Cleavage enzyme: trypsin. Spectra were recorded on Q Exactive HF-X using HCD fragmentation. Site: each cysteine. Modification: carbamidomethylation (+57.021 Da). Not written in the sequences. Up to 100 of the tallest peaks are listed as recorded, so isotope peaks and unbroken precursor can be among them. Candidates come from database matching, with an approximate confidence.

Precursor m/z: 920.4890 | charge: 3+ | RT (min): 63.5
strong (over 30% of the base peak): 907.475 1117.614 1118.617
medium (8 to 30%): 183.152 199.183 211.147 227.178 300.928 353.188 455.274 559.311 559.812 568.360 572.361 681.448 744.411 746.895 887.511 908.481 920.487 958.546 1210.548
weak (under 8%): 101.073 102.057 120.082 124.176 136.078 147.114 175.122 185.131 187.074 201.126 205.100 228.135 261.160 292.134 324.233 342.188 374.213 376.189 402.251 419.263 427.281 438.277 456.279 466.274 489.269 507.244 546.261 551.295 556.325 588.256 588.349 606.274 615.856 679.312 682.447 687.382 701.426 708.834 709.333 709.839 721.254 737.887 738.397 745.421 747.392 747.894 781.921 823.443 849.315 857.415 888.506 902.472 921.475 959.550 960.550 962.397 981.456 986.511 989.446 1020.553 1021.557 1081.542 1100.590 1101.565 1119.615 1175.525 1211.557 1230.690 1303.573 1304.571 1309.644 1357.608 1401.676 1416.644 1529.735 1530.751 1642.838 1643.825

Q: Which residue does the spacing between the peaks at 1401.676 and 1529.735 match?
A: With a residue mass of 128.059, glutamine (Q) matches the gap of 128.059.

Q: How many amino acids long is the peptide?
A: 25 residues in total.

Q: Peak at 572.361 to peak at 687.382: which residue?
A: Spacing 115.021 -> aspartate (D), residue mass 115.027.

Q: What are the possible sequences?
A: LIPLMITNGM[Oxidation]DGEQLPIYGDGLNIR, near certain, 99%

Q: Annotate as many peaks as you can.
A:
y1: 175.122
y3: 402.251
y5: 572.361
y6: 687.382
y7: 744.411
y8: 907.475
y9: 1020.553
y10: 1117.614
y10^2+: 559.311
y11: 1230.690
y11^2+: 615.856
b2: 227.178
b3: 324.233
b5: 568.360
b6: 681.448
b10: 1100.590
b13: 1401.676
b14: 1529.735
b15: 1642.838
a2: 199.183
p^3+: 920.487
IP-28 internal: 183.152
GE internal: 187.074
IP internal: 211.147
LN internal: 228.135
PLM internal: 342.188
PIY internal: 374.213
IPLM internal: 455.274
PIYGD internal: 546.261
PLMIT internal: 556.325
imm. Q: 101.073
imm. E: 102.057
imm. Y: 136.078
IPLM internal isotope: 456.279
y10^2+ isotope: 559.812
b6 isotope: 682.447
y7 isotope: 745.421
y8 isotope: 908.481
y9 isotope: 1021.557
y10 isotope: 1118.617
y10 2nd isotope: 1119.615

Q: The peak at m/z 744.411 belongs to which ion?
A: Peak at m/z 744.411, assigned y7: the last 7 residues (GDGLNIR), charge 1+.

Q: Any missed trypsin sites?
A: None.